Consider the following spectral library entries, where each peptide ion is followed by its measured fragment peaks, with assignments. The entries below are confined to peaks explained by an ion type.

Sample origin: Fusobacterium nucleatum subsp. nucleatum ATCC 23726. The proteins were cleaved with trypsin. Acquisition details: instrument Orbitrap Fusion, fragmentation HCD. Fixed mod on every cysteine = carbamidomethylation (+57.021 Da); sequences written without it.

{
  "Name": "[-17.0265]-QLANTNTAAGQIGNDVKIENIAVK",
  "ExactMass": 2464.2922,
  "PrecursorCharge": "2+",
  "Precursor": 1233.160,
  "MZ": [225.124,246.182,299.172,317.219,329.146,410.204,428.215,493.242,511.252,544.347,607.283,608.272,673.390,708.333,726.344,768.465,779.371,786.475,914.566,1013.638,1299.728,1412.810,1597.909,1598.912,1668.930],
  "relInt": [16,26,21,40,49,37,46,53,93,22,22,16,36,100,70,19,49,30,29,34,58,28,41,47,23],
  "ion": ["b2","y2","internal LAN","y3","internal NDV","b4","internal ENIA","b5-H2O","b5","y5","b6-H2O","b6-NH3","y6","b7-H2O","b7","y7-H2O","b8-H2O","y7","y8","y9","y12","y13","y15","y15 13C","y16"]
}
ID confidence: 0.99

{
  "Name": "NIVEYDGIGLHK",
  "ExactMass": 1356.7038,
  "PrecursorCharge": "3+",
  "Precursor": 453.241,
  "MZ": [129.102,130.087,136.076,147.113,200.140,228.135,266.162,284.173,308.173,327.204,336.120,343.163,397.257,436.268,507.258,567.364,613.332,624.385,721.401,739.412,902.475,1013.507,1031.518],
  "relInt": [48,22,46,27,100,23,25,41,17,4,5,4,6,5,5,6,18,27,5,20,17,3,6],
  "ion": ["y1-H2O","y1-NH3","imm Y","y1","a2","b2","y2-H2O","y2","internal GLH","b3","internal YDG","internal DGIG","y3","y4-H2O","y9-H2O++","y5","y11-H2O++","y6","y7-H2O","y7","y8","y9-H2O","y9"]
}
ID confidence: 0.99

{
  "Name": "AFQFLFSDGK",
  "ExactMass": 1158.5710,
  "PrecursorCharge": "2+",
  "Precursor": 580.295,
  "MZ": [120.081,129.102,130.086,147.113,186.124,187.108,191.118,204.134,207.113,219.113,233.165,235.108,248.140,261.160,276.135,301.151,319.162,332.125,347.172,350.135,388.183,389.219,406.194,407.157,408.228,462.235,463.221,494.240,535.252,553.263,648.339,666.347,795.400,813.415,923.462,924.448,941.474],
  "relInt": [100,17,5,9,7,2,72,43,5,20,17,4,9,17,19,4,23,3,14,4,10,9,48,2,2,12,2,3,9,48,2,29,3,31,4,14,6],
  "ion": ["imm F","y1-H2O","y1-NH3","y1","y2-H2O","y2-NH3","a2","y2","internal FS-CO","b2","internal FL-CO","internal FS","internal FQ-CO","internal FL","internal FQ","y3-H2O","y3","internal FSD-H2O","b3","internal FSD","y4-H2O","internal QFL","y4","internal FSDG","internal FLF","y8-H2O++","internal LFSD","b4","y5-H2O","y5","y6-H2O","y6","y7-H2O","y7","y8-H2O","y8-NH3","y8"]
}
ID confidence: 0.99